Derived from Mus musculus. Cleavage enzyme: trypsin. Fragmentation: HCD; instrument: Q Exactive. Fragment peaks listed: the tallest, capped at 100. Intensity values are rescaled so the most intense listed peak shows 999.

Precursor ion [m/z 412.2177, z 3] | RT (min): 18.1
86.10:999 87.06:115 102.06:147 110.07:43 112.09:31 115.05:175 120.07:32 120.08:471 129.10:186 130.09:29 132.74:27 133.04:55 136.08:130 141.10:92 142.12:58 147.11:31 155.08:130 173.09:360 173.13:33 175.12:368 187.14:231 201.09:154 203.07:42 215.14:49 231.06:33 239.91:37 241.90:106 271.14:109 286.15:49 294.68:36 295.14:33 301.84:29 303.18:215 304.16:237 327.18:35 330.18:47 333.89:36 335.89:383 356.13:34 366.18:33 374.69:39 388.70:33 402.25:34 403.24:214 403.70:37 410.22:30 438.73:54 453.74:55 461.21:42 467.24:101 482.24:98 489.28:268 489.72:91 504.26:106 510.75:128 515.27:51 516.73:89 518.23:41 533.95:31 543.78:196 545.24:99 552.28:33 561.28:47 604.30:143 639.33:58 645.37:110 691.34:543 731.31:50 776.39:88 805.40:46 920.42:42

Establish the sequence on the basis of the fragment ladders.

Precursor record: m/z 412.2177 | charge 3+ | neutral mass 1233.631 Da.

y ladder (C-terminus first), start = water + proton (19.018):
y1 175.12: +156.10 = R
y2 303.18: +128.06 = Q
y3 402.25: +99.07 = V
y4 489.28: +87.03 = S
y5 604.30: +115.02 = D
y6 691.34: +87.04 = S
MH+ - last y ion: 543.30 = a gap, left open

The steps fix [543.30 Da]SDSVQR, where a mass stands for residues that they leave open.

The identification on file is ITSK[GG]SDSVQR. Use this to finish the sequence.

543.30 Da is ITSK[GG], whose residues add up to 543.302.
Total: 1233.631 Da calculated, 1233.631 Da from the precursor.

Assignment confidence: 0.99
Ions assigned:
ion	m/z
Imm-L/I	86.10
Imm-R-NH3	112.09
y1	175.12
a2	187.14
b2	215.14
y2-NH3	286.15
y2	303.18
y3	402.25
y7 2+	467.24
y4	489.28
y8 2+	510.75
y9-H2O 2+	552.28
y9 2+	561.28
y5	604.30
y6	691.34